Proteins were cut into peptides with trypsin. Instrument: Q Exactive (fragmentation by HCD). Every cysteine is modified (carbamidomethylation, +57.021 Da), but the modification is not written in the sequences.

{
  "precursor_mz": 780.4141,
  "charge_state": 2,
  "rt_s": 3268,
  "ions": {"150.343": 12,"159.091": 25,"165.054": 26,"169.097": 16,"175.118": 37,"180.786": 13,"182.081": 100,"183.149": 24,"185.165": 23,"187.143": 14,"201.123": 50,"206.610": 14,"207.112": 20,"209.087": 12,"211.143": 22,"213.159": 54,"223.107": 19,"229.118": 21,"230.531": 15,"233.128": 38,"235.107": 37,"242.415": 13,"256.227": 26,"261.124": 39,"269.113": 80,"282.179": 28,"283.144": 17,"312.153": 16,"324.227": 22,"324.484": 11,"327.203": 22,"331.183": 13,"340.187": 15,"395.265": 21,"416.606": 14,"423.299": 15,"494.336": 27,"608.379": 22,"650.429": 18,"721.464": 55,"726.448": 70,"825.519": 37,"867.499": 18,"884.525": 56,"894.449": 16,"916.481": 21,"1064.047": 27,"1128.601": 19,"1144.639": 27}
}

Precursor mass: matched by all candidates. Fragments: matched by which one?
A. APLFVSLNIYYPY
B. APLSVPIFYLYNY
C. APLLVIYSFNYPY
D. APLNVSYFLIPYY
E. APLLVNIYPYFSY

Candidate E.

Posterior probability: 0.99
Labelled peaks: 182.081 y1; 269.113 y2; 884.525 b8; 721.464 b7; 282.179 b3; 1144.639 b10; 494.336 b5; 608.379 b6; 324.227 internal PLL; 327.203 internal LVN; 395.265 b4; 867.499 b8-NH3; 169.097 b2; 423.299 internal PLLV